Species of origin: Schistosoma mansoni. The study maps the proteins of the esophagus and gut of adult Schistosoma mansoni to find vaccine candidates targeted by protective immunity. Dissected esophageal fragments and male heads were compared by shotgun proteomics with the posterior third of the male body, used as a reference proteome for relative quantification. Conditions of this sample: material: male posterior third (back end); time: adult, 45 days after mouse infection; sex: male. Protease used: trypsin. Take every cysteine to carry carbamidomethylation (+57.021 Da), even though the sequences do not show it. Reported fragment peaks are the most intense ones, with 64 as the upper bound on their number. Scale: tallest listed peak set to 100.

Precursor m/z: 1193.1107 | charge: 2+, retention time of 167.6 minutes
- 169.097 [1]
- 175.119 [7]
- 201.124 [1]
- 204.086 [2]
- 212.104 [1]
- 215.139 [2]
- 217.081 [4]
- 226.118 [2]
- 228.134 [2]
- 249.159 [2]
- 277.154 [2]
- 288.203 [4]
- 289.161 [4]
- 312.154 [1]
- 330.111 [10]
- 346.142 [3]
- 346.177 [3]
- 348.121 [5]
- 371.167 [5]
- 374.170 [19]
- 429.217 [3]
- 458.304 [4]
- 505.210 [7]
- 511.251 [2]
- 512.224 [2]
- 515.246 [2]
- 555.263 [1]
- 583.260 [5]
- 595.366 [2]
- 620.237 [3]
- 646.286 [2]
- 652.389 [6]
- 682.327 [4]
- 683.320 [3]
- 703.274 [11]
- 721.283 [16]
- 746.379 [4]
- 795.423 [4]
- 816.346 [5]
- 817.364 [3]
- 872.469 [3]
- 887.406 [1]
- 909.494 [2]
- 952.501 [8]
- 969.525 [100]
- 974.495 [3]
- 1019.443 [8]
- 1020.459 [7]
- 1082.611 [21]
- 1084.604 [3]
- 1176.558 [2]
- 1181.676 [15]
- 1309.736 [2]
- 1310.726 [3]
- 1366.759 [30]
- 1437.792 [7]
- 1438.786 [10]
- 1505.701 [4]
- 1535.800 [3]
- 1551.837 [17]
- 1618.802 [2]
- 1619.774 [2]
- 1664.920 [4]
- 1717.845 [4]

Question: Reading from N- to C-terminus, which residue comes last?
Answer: It is arginine (R).

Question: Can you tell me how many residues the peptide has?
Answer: It has 22 residues.

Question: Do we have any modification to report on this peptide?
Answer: Yes, report cyclisation to pyroglutamate on the N-terminus.

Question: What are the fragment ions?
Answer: 969.525 y9, 1366.759 y13, 1082.611 y10, 374.170 b3, 1551.837 y15, 721.283 b6, 1181.676 y11, 703.274 b6-H2O, 330.111 int MDT-H2O, 1438.786 y14 isotope, 1019.443 b9, 952.501 y9-NH3, 1437.792 y14, 175.119 y1, 505.210 b4, 652.389 y6, 583.260 int PGYGHA, 348.121 int MDT, 371.167 int NAGQ, 217.081 int DT, 1664.920 y16, 458.304 y4, 288.203 y2, 346.177 a3, 346.142 int VMD, 620.237 b5, 872.469 y8, 512.224 int PGYGH, 1309.736 y12, 215.139 int TL, 228.134 int LN, 595.366 y5

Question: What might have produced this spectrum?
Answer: [Gln->pyro-Glu]-QYVMDTLNAGQVIPGYGHAVLR
Match probability: 90%

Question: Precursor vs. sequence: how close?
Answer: m/z (calc) = 1193.1046; error = +5.1 ppm.

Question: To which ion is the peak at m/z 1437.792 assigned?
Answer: The annotation at m/z 1437.792 is y14, which stands for the last 14 residues (AGQVIPGYGHAVLR), charge 1+.